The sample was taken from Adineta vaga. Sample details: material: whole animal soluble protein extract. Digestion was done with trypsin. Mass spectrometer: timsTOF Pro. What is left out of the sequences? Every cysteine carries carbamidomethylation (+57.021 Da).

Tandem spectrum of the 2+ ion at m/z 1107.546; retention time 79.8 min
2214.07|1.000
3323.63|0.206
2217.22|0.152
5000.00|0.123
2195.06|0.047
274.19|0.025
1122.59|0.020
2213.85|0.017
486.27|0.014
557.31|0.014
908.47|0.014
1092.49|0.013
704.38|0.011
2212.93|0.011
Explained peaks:
ion	m/z
y2	274.19
y4	486.27
y5	557.31
y6	704.38
y8	908.47
b9	1092.49
y10	1122.59
p	2214.07
Interpretation: GLTNYWGYHTIGFFAPDVR (90%)
Modifications: none
Chemical formula: C106H144N26O27
Monoisotopic mass: 2213.0694 Da
Explained intensity: 67%
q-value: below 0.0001
Measured neutral mass: 2213.077 Da
Order not shown by the fragments: G1-H9, T10-I11, G12-F13, P16-D17, V18-R19